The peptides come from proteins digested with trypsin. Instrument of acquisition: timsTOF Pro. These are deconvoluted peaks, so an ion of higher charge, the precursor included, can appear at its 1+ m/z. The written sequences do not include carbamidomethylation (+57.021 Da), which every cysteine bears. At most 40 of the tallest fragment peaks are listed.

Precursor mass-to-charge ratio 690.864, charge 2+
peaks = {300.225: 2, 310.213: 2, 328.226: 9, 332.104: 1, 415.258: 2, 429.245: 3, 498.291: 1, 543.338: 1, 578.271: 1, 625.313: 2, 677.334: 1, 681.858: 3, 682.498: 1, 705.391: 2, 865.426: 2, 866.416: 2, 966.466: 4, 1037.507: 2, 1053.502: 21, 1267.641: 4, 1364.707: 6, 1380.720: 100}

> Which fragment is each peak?
  429.245 y5
  705.391 y7 +IY
  865.426 y8 +C
  966.466 y9 +T
  1053.502 y10 +S
  1267.641 y11 +K(hib)
  328.226 b2 +LK(hib)
  415.258 b3 +S
  625.313 y11-18^2+
  310.213 b2-18
  498.291 b4-18
  300.225 a2
  681.858 p-18^2+
  1380.720 p

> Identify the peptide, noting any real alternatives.
LK(hib)STCIYGGAPK
Confidence: fairly high

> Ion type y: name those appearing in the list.
y5, y7, y8, y9, y10 and y11.

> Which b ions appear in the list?
b2 and b3.

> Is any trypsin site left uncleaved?
It has none.